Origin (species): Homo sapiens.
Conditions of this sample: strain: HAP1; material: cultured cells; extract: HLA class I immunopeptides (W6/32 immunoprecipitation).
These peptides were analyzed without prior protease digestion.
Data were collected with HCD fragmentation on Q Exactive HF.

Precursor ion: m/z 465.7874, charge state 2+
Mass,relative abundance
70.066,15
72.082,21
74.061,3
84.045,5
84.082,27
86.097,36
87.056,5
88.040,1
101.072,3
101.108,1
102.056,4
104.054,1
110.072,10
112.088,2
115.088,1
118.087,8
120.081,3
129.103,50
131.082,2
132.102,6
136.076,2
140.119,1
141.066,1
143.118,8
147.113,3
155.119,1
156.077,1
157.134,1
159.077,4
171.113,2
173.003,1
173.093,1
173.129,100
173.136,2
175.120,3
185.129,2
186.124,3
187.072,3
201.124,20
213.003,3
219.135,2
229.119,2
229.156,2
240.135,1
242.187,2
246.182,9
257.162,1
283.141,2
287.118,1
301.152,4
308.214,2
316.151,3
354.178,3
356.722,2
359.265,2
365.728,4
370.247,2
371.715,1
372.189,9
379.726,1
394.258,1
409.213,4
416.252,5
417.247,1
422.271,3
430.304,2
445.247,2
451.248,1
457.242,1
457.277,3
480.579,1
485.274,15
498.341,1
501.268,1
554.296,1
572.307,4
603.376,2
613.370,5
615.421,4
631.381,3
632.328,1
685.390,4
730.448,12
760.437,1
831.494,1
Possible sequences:
* SLDGKAIKV (prob. 0.99)
Mods: none
Theoretical neutral mass: 929.5546 Da
Matched intensity: 60%
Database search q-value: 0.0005
Precursor neutral mass: 929.560 Da
Stretches of unproven order: G4-K5
Explained peaks:
mz,ion
118.087,y1
246.182,y2
359.265,y3
430.304,y4
615.421,y6
308.214,y6++
730.448,y7
365.728,y7++
422.271,y8++
201.124,b2
316.151,b3
501.268,b5
572.307,b6
685.390,b7
229.156,y2-NH3
356.722,y7-H2O++
554.296,b6-H2O
173.129,a2
457.277,p-NH3++
157.134,internal-AI-CO
185.129,internal-AI
186.124,internal-GK
229.119,internal-LD
242.187,internal-IK
257.162,internal-GKA
301.152,internal-DGK
370.247,internal-GKAI
372.189,internal-DGKA
72.082,immonium V
84.082,immonium K-NH3
86.097,immonium L/I
88.040,immonium D
101.108,immonium K